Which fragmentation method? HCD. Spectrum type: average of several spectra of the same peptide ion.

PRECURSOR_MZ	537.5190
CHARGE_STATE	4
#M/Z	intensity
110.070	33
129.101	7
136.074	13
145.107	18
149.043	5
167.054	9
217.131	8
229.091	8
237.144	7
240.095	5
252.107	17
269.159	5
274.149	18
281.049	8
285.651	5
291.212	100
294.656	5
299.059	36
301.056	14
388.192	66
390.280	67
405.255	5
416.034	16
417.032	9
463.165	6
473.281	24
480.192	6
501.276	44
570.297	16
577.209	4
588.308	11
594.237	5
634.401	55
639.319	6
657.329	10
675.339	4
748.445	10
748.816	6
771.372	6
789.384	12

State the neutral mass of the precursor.
Taking the proton mass 1.00728 off the m/z and then multiplying by 4 gives 2146.047 Da.

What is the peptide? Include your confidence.
(+144.10)-ENISSNMNNNHNPFVK(+144.10), high, 99%

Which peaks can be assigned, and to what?
291.212: y(1)
390.280: y(2)
634.401: y(4)
748.445: y(5)
274.149: b(1)
388.192: b(2)
501.276: b(3)
588.308: b(4)
675.339: b(5)
789.384: b(6)
570.297: b(4)-H2O
657.329: b(5)-H2O
771.372: b(6)-H2O
748.816: b(12)-NH3++
473.281: a(3)
229.091: internal NN
252.107: internal NH
480.192: internal NNNH
110.070: immonium H
145.107: tag ion

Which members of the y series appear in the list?
y1, y2, y4 and y5.

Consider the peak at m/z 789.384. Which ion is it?
The annotation at m/z 789.384 is b(6), which stands for the first 6 residues (ENISSN), charge 1+.

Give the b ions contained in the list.
b1, b2, b3, b4, b5 and b6.